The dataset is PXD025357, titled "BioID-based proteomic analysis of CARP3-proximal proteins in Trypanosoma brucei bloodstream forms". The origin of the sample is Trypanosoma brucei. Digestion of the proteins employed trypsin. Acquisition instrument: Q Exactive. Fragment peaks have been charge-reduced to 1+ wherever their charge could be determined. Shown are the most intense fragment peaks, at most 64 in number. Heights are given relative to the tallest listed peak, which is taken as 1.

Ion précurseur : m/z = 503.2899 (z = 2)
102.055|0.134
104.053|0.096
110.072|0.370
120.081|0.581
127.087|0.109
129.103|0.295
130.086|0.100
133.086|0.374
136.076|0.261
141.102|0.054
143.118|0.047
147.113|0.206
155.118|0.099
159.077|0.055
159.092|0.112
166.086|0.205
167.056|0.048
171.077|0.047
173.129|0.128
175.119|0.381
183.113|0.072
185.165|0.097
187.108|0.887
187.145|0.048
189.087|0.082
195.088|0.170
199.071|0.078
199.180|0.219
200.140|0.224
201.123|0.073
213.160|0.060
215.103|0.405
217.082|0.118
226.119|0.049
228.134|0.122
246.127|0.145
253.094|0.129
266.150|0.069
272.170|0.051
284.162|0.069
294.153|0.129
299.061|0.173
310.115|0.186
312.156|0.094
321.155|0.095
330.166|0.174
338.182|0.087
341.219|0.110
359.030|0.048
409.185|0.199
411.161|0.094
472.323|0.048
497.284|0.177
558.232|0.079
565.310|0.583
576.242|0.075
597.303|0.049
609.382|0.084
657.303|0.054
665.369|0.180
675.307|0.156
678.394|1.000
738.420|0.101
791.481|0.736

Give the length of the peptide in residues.
The peptide has 8 residues.

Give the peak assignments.
- 175.119: y1+ +R
- 338.182: y2+ +Y
- 565.310: y4+ +NI
- 678.394: y5+ +L
- 791.481: y6+ +I
- 215.103: b2+ +DV
- 321.155: y2-NH3+
- 187.108: a2+
- 341.219: int(ILN)
- 136.076: Y immonium

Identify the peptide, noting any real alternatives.
DVILNIYR
Confidence: 0.99
Other contenders: -

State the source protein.
Mitochondrial carrier protein, putative (Tb11.02.2960, Q385N9), residues 142 to 149.

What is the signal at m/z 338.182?
Ion y2+ is the peak at m/z 338.182: the last 2 residues (YR), charge 1+.

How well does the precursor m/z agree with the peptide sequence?
A theoretical m/z of 503.2900 puts the error at -0.2 ppm.

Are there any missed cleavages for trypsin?
No missed sites.